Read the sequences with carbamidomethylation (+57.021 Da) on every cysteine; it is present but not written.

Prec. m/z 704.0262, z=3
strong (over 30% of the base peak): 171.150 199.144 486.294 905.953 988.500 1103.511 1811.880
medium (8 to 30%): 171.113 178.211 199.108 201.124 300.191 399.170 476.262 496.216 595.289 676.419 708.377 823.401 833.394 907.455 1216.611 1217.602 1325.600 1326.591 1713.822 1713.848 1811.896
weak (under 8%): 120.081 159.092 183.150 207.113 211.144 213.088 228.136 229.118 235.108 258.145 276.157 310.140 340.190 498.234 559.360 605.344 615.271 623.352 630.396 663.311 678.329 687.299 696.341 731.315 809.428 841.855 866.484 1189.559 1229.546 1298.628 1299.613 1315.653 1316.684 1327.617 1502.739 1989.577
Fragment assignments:
m/z 159.09: immonium W
m/z 171.11: internal TP-CO
m/z 171.15: a2
m/z 183.15: internal PL-CO
m/z 199.11: internal TP
m/z 199.14: b2
m/z 201.12: internal VT
m/z 211.14: internal PL
m/z 213.09: internal PD
m/z 229.12: internal ID
m/z 258.15: y2-H2O
m/z 276.16: y2
m/z 300.19: b3
m/z 310.14: internal PPD
m/z 340.19: internal PLE
m/z 399.17: internal PDW
m/z 486.29: y4
m/z 496.22: internal PPDW
m/z 498.23: internal PDWV
m/z 595.29: internal PPDWV
m/z 605.34: y5-H2O
m/z 623.35: y5
m/z 708.38: internal PPDWVI
m/z 905.95: y14 2+
m/z 988.50: y7
m/z 1103.51: y8
m/z 1216.61: y9
m/z 1298.63: y10-NH3
m/z 1315.65: y10
m/z 1713.82: y13
Candidate: VVTPPDWVIDYW[+15.9949]HPLEK (uncertain)
Observed mass: 2109.057 Da

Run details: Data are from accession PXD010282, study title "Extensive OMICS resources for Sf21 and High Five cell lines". The study's record names Spodoptera frugiperda and Trichoplusia ni. Conditions of this sample: strain: High Five; material: cells; extract: tryptic peptides, high pH reversed-phase prefractionated; method: MaxQuant Andromeda peak list, HCD FTMS. The protease used was trypsin. These are deconvoluted peaks, so an ion of higher charge, the precursor included, can appear at its 1+ m/z.